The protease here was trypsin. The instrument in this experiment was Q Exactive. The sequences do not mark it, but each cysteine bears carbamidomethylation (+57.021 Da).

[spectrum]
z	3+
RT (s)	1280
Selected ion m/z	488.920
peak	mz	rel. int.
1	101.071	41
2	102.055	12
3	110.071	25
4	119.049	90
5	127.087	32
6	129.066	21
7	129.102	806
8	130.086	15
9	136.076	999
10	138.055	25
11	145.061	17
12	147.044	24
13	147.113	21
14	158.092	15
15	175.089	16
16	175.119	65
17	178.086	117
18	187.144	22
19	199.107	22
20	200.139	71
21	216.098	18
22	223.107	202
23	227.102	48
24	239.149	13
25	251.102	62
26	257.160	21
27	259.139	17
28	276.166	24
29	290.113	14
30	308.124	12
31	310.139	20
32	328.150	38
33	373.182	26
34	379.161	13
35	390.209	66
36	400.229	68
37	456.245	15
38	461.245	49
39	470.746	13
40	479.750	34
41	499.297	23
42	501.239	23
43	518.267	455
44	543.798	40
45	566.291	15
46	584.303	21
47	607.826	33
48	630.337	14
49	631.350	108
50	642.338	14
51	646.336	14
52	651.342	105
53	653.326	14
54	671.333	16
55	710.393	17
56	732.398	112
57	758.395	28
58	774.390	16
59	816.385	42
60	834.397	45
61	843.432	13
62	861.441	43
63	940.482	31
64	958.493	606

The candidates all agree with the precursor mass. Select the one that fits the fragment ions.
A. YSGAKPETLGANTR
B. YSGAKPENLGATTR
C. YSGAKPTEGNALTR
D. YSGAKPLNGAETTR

Answer: A (YSGAKPETLGANTR). Matched b and y ion counts: 17 for A, 12 for B, 13 for C and 11 for D.

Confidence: very strong
Ion assignments: 175.119 -> y1+ | 276.166 -> y2+ | 390.209 -> y3+ | 461.245 -> y4+ | 518.267 -> y5+ | 631.350 -> y6+ | 732.398 -> y7+ | 861.441 -> y8+ | 958.493 -> y9+ | 479.750 -> y9++ | 543.798 -> y10++ | 607.826 -> y12++ | 651.342 -> y13++ | 251.102 -> b2+ | 308.124 -> b3+ | 379.161 -> b4+ | 834.397 -> b8+ | 158.092 -> y1-NH3+ | 259.139 -> y2-NH3+ | 373.182 -> y3-NH3+ | 501.239 -> y5-NH3+ | 843.432 -> y8-H2O+ | 940.482 -> y9-H2O+ | 470.746 -> y9-H2O++ | 642.338 -> y13-H2O++ | 290.113 -> b3-H2O+ | 816.385 -> b8-H2O+ | 223.107 -> a2+ | 101.071 -> internal GA-CO | 129.066 -> internal GA | 145.061 -> internal SG | 199.107 -> internal PE-CO | 200.139 -> internal AK | 216.098 -> internal NT | 227.102 -> internal PE | 257.160 -> internal GAK | 310.139 -> internal PET-H2O | 328.150 -> internal PET | 456.245 -> internal KPET | 102.055 -> E immonium | 136.076 -> Y immonium